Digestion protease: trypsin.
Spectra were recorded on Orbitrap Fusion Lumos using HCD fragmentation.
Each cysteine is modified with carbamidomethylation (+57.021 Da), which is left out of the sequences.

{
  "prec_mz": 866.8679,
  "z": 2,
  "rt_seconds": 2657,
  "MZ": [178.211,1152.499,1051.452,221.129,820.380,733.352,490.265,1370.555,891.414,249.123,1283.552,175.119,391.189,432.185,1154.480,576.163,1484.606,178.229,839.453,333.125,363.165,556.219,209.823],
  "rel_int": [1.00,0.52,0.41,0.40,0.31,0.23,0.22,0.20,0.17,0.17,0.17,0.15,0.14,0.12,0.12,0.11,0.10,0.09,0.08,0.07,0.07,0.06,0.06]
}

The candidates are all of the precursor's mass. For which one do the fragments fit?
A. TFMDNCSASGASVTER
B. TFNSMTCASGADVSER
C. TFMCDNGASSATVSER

TFNSMTCASGADVSER, listed as B.

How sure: 99%
Fragment annotation: y1 (175.119); a2 (221.129); b2 (249.123); internal-NSM (333.125); b3 (363.165); y3 (391.189); b4-H2O (432.185); y4 (490.265); y7 (733.352); y8 (820.380); y9 (891.414); y10 (1051.452); y11 (1152.499); y12 (1283.552); y13 (1370.555); y14 (1484.606)